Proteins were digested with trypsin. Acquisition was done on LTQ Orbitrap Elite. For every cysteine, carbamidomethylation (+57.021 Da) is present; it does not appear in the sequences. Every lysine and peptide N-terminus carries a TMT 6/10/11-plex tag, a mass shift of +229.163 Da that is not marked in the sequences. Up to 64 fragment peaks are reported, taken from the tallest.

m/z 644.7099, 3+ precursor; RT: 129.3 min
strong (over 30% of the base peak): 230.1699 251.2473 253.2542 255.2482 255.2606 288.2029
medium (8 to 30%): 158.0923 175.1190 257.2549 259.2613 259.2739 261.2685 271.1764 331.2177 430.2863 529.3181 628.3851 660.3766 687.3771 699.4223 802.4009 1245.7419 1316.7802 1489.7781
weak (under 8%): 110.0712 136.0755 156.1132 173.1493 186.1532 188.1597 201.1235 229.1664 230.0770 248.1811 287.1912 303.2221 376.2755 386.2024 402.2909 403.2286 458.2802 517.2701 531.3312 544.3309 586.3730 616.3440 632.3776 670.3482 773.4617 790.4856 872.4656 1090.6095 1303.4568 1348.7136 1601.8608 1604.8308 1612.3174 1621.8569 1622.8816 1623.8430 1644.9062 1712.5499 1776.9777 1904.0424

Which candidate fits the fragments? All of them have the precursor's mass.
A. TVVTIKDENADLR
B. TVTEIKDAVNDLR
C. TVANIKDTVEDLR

B, i.e. TVTEIKDAVNDLR. Matching the b and y ions to the spectrum gives 6 for A, 15 for B and 6 for C.

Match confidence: 0.99
Labelled peaks: 175.1190 [y1+], 288.2029 [y2+], 403.2286 [y3+], 517.2701 [y4+], 616.3440 [y5+], 687.3771 [y6+], 802.4009 [y7+], 331.2177 [b1+], 430.2863 [b2+], 531.3312 [b3+], 660.3766 [b4+], 773.4617 [b5+], 1245.7419 [b7+], 1316.7802 [b8+], 1644.9062 [b11+], 158.0923 [y1-NH3+], 271.1764 [y2-NH3+], 386.2024 [y3-NH3+], 670.3482 [y6-NH3+], 699.4223 [b9-H2O++], 303.2221 [a1+], 402.2909 [a2+], 632.3776 [a4+], 544.3309 [int. KDA], 586.3730 [int. IKD], 230.1699 [whole tag]